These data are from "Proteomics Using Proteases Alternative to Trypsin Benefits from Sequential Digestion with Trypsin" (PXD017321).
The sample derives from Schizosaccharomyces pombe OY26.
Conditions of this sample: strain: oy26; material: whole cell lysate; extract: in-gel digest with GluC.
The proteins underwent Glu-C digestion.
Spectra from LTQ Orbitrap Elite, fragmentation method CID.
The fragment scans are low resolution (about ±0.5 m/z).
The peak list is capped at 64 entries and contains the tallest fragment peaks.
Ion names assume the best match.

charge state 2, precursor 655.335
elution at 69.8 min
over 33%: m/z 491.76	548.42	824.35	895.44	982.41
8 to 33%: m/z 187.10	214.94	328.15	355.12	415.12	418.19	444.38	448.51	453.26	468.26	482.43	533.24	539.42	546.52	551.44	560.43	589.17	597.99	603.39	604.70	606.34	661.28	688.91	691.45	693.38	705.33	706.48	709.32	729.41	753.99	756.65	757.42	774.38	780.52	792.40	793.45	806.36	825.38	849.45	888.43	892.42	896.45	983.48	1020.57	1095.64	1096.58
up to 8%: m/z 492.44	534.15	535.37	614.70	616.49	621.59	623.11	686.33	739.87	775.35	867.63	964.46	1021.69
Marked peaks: a(2) at 187.10, b(2) at 214.94, b(3) at 328.15, b(4) at 415.12, y(4) at 418.19, b(5)-H2O at 468.26, y(9)^2 at 491.76, y(5) at 533.24, y(5) iso1 at 534.15, y(10)^2 at 548.42, b(10)-H2O^2 at 551.44, b(10)^2 at 560.43, y(11)^2 at 597.99, y(6) at 661.28, y(7)-H2O at 806.36, y(7) at 824.35, y(7) iso1 at 825.38, b(8) at 892.42, y(8) at 895.44, y(8) iso1 at 896.45, y(9)-H2O at 964.46, y(9) at 982.41, y(9) iso1 at 983.48, b(9) at 1020.57, b(9) iso1 at 1021.69, y(10) at 1095.64, y(10) iso1 at 1096.58
Top candidate: DVLSAYKDKVGD
P(correct): 99%
Other contenders: none
PTMs: none | Cleavages seen: 10 of 11 | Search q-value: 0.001 | Protein's organism: Schizosaccharomyces pombe | Neutral mass: 1308.655 Da | Cleavage: one end was not made by the enzyme | Stretches of unproven order: G11-D12